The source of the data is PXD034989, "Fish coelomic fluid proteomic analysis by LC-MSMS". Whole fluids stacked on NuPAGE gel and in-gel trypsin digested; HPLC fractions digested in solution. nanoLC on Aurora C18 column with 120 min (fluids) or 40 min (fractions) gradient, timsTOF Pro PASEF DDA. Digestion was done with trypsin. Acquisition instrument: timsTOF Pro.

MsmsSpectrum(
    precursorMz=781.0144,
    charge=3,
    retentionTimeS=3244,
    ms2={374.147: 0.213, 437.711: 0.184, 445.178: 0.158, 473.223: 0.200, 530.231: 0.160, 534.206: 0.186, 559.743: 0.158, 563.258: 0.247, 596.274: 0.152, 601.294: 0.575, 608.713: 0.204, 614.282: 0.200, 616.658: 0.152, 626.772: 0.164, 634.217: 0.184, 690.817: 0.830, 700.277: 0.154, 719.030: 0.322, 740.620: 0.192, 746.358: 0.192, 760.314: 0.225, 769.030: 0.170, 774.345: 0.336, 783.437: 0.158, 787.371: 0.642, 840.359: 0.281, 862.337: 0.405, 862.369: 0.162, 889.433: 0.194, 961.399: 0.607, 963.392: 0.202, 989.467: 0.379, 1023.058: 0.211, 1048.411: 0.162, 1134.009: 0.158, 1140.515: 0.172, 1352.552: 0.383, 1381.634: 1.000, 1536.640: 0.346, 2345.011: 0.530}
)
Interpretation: THC[Carbamidomethyl]YHYVPFM[Oxidation]TTWPEAER [probable, 90%]
Calculated mass: 2340.0092 Da; Precursor error: +5.2 ppm; Intensity explained: 40%; Backbone bonds with an ion: 5 of 17; Precursor neutral mass: 2340.021 Da
Fragment annotation: 559.743 (y9-H2O++); 563.258 (internal YHYV); 601.294 (y5); 690.817 (y11++); 787.371 (y6); 862.337 (b6); 961.399 (b7); 989.467 (y8); 1352.552 (b10); 1536.640 (b12-H2O)